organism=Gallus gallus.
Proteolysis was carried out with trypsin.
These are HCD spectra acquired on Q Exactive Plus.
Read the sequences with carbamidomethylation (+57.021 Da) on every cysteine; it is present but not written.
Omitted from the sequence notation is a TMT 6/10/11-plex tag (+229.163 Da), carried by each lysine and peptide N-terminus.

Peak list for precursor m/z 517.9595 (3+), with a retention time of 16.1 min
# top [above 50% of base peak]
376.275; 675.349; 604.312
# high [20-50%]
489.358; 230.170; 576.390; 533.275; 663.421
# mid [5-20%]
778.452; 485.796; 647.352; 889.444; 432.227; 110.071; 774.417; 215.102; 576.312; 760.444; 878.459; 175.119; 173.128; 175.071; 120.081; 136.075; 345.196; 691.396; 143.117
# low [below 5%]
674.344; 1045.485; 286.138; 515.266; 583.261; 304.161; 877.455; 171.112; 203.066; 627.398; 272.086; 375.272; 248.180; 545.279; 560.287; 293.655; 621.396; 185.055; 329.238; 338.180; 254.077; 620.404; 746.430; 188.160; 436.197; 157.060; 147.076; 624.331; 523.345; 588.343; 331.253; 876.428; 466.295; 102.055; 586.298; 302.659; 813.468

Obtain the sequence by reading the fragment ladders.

The precursor is at m/z 517.9595, its charge is 3+, and its neutral mass is 1550.857 Da.

y series | from C-terminus | start H2O + H+ (19.018):
y1 376.275: +357.257 = K(+229.16)
y2 489.358: +113.083 = L/I
y3 576.390: +87.032 = S
y4 663.421: +87.031 = S
y5 778.452: +115.031 = D
Gap between the last y ion and the whole peptide (MH+): 773.41 = a gap of unknown composition

b series read N-terminus first; origin at a proton (1.007):
b2 432.227: +431.220 = a gap that could be D + S, after taking off the terminal +229.16
b3 533.275: +101.048 = T
b4 604.312: +71.037 = A
b5 675.349: +71.037 = A
b6 774.417: +99.068 = V
b7 889.444: +115.027 = D

These singly charged ions give only part of the sequence: [gap 431.220]TAAVDSSLK. Read L as L or I.

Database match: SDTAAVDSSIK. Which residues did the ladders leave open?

431.220: (+229.16)-SD, 431.222 by calculation
Peptide mass: 1550.856 Da (calculated).

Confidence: secure
Fragment annotation: 143.117: int(AV-CO), 147.076: int(SS-CO), 157.060: int(SS-H2O), 171.112: int(AV), 175.071: int(SS), 185.055: int(DS-H2O), 203.066: int(DS), 215.102: int(VD), 230.170: whole tag, 286.138: int(AVD), 376.275: y1, 432.227: b2, 489.358: y2, 515.266: b3-H2O, 533.275: b3, 576.390: y3, 586.298: b4-H2O, 604.312: b4, 647.352: a5, 663.421: y4, 675.349: b5, 760.444: y5-H2O, 774.417: b6, 778.452: y5, 889.444: b7